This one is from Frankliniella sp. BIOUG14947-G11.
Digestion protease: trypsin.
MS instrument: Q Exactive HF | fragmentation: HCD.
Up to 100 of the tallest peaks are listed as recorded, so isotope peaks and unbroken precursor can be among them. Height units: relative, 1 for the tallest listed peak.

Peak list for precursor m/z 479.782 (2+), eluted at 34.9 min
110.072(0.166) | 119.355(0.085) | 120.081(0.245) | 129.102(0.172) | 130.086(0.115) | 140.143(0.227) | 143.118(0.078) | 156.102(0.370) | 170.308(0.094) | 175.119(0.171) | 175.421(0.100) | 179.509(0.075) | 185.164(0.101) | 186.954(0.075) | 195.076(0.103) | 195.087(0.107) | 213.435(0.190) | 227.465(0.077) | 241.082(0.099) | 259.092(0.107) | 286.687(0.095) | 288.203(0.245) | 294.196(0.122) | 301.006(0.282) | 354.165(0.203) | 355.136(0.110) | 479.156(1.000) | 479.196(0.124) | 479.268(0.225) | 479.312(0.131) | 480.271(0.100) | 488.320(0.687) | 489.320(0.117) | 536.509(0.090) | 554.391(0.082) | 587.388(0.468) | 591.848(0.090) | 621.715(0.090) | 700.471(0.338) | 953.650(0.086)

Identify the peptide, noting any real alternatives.
EELVK[Lactyl]IR
Conf.: fairly high

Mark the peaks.
175.119 y1, 288.203 y2, 488.320 y3, 587.388 y4, 294.196 y4++, 700.471 y5, 259.092 b2, 241.082 b2-H2O, 354.165 b3-H2O, 489.320 y3 iso1